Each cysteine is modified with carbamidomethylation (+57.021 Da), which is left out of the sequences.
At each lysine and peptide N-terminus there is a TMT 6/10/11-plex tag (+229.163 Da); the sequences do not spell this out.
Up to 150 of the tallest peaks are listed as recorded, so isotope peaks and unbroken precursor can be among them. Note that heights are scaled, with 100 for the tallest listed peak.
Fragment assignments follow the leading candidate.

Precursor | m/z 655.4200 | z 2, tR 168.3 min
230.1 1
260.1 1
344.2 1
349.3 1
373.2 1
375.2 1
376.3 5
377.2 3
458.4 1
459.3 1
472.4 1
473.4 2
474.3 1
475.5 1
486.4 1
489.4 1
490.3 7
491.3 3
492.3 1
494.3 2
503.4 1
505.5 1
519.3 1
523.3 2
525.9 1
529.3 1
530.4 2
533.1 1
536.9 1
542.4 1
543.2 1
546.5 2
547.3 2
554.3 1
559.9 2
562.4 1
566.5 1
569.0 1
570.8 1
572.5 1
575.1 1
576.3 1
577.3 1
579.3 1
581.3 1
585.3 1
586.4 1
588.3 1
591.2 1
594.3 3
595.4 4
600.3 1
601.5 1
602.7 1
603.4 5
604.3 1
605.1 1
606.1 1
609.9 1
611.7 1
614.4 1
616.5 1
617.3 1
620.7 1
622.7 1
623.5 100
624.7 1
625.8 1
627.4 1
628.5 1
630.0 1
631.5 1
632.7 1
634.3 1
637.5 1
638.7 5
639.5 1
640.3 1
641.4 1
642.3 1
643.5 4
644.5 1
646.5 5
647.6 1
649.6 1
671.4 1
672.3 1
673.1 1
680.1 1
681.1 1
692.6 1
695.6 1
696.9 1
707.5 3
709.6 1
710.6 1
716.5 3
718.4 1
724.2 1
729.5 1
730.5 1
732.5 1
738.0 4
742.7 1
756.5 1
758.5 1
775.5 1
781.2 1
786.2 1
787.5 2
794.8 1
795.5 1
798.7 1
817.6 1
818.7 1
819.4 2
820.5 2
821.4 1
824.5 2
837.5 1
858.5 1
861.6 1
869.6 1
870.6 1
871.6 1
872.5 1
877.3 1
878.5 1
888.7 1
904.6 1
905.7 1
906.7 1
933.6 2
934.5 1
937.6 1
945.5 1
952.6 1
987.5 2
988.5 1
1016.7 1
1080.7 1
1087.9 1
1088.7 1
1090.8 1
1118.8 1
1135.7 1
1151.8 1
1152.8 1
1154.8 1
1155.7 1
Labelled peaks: y1 (376.3) | y3 (594.3) | y4 (707.5) | y5 (820.5) | y6 (933.6) | b1 (377.2) | b2 (490.3) | b3 (603.4) | b4 (716.5) | b5 (787.5) | prec-18^2+ (646.5) | b2 iso1 (491.3) | b3 iso1 (604.3) | y5 iso1 (821.4) | y6 iso1 (934.5)
Interpretation: FLLLAM[+15.9949]K
Assignment confidence: confident
Modified residues: oxidation on M6; Formula: C57[13C]8H110N10[15N]2O13S; Theoretical neutral mass: 1308.8245 Da; Precursor mass error: +0.7 ppm; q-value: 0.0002; From protein: tRNA (32-2'-O)-methyltransferase regulator THADA (THADA, Q6YHU6); Protein positions: 1591-1597; Organism: Homo sapiens; Observed mass: 1308.825 Da; Residues the ladder does not order: none

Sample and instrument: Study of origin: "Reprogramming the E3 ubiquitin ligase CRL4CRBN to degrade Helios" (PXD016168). The sample material stems from Homo sapiens. Conditions of this sample: run type: fraction series; strain: Jurkat; material: cells; health: T-cell acute lymphoblastic leukemia cell line; time: 4 hours; tmt channels: vehicle (DMSO) x3, ALV1 1 µM, ALV2 1 µM; fraction: 22. Proteolytic enzyme: trypsin. Tandem mass spectra were obtained on Orbitrap Fusion Lumos by means of CID fragmentation. Fragment tolerance: 0.5 m/z.